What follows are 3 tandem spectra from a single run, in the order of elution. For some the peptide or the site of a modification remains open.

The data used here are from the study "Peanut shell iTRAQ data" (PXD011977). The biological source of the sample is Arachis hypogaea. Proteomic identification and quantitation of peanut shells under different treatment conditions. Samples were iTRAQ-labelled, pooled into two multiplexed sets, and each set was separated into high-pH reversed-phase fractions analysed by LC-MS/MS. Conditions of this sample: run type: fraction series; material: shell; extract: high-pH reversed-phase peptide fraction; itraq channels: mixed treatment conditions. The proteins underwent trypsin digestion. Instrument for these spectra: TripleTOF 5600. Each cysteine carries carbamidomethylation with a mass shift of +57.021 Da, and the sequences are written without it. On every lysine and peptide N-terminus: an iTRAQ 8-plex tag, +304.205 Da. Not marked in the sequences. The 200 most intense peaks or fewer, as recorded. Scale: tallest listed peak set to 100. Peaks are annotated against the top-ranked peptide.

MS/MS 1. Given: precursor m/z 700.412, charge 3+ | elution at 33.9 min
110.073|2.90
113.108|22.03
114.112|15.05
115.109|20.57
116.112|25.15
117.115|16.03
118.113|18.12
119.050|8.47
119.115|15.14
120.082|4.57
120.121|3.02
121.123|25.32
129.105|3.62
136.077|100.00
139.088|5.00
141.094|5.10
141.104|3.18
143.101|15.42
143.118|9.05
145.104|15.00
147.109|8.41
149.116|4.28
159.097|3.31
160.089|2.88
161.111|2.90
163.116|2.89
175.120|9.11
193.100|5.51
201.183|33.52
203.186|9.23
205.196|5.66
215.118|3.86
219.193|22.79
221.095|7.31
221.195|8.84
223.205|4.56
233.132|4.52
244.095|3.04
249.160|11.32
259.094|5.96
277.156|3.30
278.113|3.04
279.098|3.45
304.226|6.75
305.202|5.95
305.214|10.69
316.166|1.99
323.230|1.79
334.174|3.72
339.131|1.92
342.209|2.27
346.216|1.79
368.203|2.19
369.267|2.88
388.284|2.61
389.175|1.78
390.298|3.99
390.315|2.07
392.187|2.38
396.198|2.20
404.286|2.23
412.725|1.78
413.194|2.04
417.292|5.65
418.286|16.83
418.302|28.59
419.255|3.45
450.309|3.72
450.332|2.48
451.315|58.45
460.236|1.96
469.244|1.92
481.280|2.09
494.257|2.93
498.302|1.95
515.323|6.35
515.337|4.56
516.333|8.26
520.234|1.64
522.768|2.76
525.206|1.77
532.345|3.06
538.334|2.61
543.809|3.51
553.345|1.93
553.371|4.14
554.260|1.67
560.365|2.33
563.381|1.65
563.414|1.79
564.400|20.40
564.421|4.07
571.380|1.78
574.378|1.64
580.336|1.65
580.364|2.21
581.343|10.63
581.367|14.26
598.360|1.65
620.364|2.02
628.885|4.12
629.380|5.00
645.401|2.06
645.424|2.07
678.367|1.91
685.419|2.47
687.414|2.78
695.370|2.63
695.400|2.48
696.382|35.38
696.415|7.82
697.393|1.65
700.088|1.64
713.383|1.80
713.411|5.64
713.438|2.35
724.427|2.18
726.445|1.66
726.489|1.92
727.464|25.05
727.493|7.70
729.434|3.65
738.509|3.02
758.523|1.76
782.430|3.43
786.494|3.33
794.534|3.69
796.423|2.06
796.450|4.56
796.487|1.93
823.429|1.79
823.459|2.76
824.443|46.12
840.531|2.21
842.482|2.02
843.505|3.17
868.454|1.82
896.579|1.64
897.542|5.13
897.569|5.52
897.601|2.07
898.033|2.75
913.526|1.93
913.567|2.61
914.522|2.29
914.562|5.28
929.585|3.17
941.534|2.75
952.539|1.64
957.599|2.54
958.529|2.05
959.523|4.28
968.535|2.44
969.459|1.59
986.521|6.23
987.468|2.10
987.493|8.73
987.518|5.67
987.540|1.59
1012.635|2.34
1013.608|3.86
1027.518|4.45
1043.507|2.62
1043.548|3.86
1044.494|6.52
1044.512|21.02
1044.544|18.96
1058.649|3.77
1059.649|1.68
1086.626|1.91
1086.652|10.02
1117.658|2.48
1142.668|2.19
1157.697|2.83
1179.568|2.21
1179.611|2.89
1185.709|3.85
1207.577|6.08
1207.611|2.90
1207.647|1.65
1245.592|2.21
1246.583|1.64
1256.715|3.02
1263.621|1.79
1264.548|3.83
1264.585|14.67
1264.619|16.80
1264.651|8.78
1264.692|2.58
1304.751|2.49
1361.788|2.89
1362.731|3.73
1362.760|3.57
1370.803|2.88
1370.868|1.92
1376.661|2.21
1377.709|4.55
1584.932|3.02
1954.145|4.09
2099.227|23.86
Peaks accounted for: none
Peptide candidates: unknown

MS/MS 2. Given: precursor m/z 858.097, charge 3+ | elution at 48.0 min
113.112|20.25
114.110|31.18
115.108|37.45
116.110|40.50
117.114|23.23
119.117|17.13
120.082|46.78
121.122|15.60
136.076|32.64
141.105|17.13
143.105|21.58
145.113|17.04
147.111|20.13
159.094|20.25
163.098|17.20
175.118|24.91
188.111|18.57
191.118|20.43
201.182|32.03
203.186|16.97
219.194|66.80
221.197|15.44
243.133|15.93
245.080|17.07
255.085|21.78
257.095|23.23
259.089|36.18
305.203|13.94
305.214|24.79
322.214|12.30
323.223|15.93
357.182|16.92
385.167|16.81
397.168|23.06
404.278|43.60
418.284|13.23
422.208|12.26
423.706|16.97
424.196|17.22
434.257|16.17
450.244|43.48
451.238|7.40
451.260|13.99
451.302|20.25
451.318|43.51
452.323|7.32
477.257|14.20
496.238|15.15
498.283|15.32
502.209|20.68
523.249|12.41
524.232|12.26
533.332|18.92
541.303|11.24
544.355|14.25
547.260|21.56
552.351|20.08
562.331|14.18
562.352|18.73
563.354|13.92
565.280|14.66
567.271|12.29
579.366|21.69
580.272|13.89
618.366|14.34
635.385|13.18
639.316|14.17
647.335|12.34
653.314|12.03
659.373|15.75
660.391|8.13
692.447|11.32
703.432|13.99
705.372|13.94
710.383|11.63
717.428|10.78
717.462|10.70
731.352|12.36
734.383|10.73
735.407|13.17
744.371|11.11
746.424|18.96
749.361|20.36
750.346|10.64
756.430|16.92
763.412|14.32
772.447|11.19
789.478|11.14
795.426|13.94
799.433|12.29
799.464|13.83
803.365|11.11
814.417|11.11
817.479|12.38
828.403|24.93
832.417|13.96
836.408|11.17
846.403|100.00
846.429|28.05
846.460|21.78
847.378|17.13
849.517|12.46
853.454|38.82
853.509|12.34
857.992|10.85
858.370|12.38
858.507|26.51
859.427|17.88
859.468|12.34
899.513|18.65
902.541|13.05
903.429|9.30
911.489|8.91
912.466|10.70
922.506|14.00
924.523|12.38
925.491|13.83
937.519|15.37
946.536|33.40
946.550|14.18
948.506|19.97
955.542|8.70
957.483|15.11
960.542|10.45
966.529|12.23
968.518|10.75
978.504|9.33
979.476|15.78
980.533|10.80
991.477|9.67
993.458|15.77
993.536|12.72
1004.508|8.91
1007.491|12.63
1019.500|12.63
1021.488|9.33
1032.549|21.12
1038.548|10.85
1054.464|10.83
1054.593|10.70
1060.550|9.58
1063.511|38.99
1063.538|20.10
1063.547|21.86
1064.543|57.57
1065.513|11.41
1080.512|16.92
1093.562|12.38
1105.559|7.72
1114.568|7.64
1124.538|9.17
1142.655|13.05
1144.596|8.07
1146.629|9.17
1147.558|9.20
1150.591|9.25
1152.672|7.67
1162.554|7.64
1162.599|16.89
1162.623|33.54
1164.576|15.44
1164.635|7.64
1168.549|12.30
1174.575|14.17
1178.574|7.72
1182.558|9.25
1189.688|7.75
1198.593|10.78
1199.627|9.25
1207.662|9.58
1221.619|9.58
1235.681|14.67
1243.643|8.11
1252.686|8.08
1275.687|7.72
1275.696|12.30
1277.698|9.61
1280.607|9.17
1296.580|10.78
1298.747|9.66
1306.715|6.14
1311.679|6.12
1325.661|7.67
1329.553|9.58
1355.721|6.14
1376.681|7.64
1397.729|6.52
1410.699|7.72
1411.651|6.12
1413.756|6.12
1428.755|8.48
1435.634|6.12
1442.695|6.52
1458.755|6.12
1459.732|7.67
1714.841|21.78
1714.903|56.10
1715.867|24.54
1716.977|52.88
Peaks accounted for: y8 = 846.403; b8 iso1 = 1064.543; b1 = 404.278; y4 = 450.244; reporter ion = 116.110; reporter ion = 115.108; reporter ion = 114.110; y8-H2O = 828.403; y1 = 175.118; intact tag = 305.214; reporter ion = 117.114; y7 = 749.361; reporter ion = 113.112; b8 = 1063.538; b7 = 948.506; b5 = 746.424; b3 = 562.352; reporter ion = 119.117; y8^2 = 423.706; y10 = 1080.512; b9 = 1162.599; y9 = 993.458; reporter ion = 121.122; y5 = 565.280; b3 iso1 = 563.354; b6-H2O = 799.464; b6 = 817.479; y7-H2O = 731.352; a6 = 789.478; y15-H2O^2 = 803.365; y12 = 1296.580; b9-H2O = 1144.596; b10 = 1275.687
Peptide candidates: {"VGTPSAMDVLESSFPPSN(deam)GAFR isolated at M+1": "high"}
PTMs: deamidation on N18
Calculated mass: 2570.2630 Da
Bonds covered: 15 of 21
Order not fixed by the main ion series: G2-T3, P4-S5, E11-S12, P16-S17, G19-F21

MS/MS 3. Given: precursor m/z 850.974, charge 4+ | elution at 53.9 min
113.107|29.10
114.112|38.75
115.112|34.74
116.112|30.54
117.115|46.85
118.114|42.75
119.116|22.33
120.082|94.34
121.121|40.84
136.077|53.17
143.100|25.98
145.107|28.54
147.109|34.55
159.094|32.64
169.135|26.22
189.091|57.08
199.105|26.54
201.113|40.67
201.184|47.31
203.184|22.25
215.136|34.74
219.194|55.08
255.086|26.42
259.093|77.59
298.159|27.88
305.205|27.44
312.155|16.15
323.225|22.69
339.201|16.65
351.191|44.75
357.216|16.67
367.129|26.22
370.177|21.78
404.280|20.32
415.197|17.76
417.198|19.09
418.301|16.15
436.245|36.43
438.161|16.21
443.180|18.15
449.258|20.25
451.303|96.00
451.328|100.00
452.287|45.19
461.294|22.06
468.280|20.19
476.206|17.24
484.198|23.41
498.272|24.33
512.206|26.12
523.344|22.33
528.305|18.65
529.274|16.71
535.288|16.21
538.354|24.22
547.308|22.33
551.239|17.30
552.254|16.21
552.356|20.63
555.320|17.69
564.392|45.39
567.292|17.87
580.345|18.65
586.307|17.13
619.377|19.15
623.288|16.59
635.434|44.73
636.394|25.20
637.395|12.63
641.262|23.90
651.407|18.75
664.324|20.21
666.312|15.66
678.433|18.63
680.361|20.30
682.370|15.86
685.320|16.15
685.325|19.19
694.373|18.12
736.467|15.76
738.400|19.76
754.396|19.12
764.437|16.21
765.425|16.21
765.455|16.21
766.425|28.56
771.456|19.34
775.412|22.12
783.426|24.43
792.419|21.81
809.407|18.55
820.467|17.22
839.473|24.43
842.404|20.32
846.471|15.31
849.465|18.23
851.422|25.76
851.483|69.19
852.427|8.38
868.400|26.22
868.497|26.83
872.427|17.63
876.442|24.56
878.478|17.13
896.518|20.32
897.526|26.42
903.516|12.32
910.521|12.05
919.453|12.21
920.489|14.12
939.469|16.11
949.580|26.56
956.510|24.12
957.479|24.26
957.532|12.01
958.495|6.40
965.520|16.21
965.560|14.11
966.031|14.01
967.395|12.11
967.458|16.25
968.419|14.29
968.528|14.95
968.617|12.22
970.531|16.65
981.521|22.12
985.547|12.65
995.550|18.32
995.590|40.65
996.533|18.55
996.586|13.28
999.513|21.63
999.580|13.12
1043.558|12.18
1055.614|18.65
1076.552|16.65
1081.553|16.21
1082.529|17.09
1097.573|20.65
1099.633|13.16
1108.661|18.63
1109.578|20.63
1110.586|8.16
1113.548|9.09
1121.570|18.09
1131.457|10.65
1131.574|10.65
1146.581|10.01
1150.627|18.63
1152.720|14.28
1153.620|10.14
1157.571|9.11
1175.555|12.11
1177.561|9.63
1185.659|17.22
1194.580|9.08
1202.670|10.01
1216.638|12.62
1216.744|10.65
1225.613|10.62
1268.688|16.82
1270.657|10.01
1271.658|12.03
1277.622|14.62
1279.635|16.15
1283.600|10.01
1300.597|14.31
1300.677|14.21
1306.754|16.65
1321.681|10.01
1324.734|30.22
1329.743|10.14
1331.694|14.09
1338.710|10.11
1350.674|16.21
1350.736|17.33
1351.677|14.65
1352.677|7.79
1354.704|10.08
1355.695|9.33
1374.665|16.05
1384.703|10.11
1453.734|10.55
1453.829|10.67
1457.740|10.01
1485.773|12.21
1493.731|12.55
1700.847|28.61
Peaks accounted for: y1 = 451.328; imm. Y = 136.077; reporter ion = 117.115; y2 = 564.392; y3 = 635.434; reporter ion = 118.114; reporter ion = 121.121; b6 = 995.590; reporter ion = 114.112; reporter ion = 115.112; reporter ion = 116.112; b9 = 1324.734; reporter ion = 113.107; b4-H2O iso1 = 766.425; b5 iso1 = 897.526; y9-H2O^2 = 636.394; b4 = 783.426; y15-NH3^2 = 956.510; reporter ion = 119.116; b5 = 896.518; b1 = 468.280; b7 = 1108.661; y22-H2O^2 = 1350.736; b5-H2O = 878.478; b9-H2O = 1306.754; b4-H2O = 765.425; b3 = 682.370; parent-NH3^4 = 846.471; b6 iso1 = 996.586
Peptide candidates: {"YVDTLVLESFPPDSDQQQALITAIK isolated at M+1": "moderate"}